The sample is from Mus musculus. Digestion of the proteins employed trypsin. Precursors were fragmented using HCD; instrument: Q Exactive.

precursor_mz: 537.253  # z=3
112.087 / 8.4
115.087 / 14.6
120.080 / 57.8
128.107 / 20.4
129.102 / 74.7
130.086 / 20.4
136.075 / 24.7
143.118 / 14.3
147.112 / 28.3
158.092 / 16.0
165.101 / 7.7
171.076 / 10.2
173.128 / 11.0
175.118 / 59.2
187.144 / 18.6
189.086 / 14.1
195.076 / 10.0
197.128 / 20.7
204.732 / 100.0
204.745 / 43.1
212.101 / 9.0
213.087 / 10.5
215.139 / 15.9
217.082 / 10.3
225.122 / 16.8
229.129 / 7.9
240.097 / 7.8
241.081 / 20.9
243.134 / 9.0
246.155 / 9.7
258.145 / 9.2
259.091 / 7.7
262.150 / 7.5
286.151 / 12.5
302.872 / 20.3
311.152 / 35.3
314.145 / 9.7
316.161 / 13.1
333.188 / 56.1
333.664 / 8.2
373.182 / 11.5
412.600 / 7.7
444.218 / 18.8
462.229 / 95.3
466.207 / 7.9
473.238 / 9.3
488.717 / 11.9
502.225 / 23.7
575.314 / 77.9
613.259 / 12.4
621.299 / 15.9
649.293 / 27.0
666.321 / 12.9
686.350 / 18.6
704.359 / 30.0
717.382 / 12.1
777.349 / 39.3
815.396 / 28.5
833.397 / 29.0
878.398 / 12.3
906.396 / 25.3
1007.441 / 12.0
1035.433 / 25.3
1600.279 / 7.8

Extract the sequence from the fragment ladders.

For the precursor at m/z 537.253 in charge state 3+, the neutral mass is 1608.737 Da.

y ladder as read from the C-terminus, with water plus a proton (19.018) as the base:
y1 175.118: +156.100 = R
y2 246.155: +71.037 = A
y3 333.188: +87.033 = S
y4 462.229: +129.041 = E
y5 575.314: +113.085 = L/I
y6 704.359: +129.045 = possibly E
y7 833.397: +129.038 = E
From the last y ion to the intact peptide (MH+): 776.35 = residues left unassigned

b series (read from the N-terminus; start 1.007, a proton):
b2 217.082: +216.075 = maybe D + T, or E + S; order not shown
b3 373.182: +156.100 = R
b4 502.225: +129.043 = E
b5 649.293: +147.068 = F
b6 777.349: +128.056 = Q
b7 906.396: +129.047 = E
b8 1035.433: +129.037 = possibly E

From these steps alone: [216.075]REFQE[129.037]LESAR. L is written for L/I.

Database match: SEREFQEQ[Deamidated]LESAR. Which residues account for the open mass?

SE weighs 216.075, for the gap of 216.075.
Q[Deamidated] weighs 129.043, for the gap of 129.037.
Its calculated mass is 1608.738 Da, and the precursor gives 1608.737.

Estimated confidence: 99%
Ion assignments:
* 112.087 = R-NH3 immonium
* 120.080 = F immonium
* 158.092 = y1-NH3
* 175.118 = y1
* 189.086 = a2
* 215.139 = internal Q[Deamidated]L-CO
* 217.082 = b2
* 229.129 = y2-NH3
* 241.081 = internal EQ[Deamidated]-H2O
* 243.134 = internal Q[Deamidated]L
* 246.155 = y2
* 259.091 = internal EQ[Deamidated]
* 286.151 = internal ER
* 316.161 = y3-NH3
* 333.188 = y3
* 373.182 = b3
* 444.218 = y4-H2O
* 462.229 = y4
* 502.225 = b4
* 575.314 = y5
* 621.299 = a5
* 649.293 = b5
* 686.350 = y6-H2O
* 704.359 = y6
* 777.349 = b6
* 833.397 = y7
* 878.398 = a7
* 906.396 = b7
* 1007.441 = a8
* 1035.433 = b8